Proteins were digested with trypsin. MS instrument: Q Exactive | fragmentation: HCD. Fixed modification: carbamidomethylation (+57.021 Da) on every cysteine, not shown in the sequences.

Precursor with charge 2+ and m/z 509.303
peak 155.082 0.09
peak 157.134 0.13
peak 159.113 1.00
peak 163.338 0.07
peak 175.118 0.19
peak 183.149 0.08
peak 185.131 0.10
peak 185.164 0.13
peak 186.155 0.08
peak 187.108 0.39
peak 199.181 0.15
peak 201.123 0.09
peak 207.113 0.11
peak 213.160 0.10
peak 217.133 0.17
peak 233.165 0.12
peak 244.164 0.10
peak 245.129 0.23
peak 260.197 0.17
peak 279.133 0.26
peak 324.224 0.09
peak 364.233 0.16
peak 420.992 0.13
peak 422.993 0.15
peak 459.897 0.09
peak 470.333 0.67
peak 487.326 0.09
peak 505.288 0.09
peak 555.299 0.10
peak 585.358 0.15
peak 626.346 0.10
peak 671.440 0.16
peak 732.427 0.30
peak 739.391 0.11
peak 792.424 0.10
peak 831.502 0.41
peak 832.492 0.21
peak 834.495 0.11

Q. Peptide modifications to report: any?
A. Modifications to report: none.

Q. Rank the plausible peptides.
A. SVVFDPLLK
Assignment confidence: 0.99

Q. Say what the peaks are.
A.
  159.113 a2
  187.108 b2
  260.197 y2
  470.333 y4
  585.358 y5
  732.427 y6
  831.502 y7

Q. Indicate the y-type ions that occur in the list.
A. y2, y4, y5, y6 and y7.

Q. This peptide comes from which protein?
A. ADP-heptose:LPS heptosyltransferase (rfaC1, O67498), residues 19 to 27.

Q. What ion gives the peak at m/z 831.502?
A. It is y7 at m/z 831.502: the last 7 residues (VFDPLLK), charge 1+.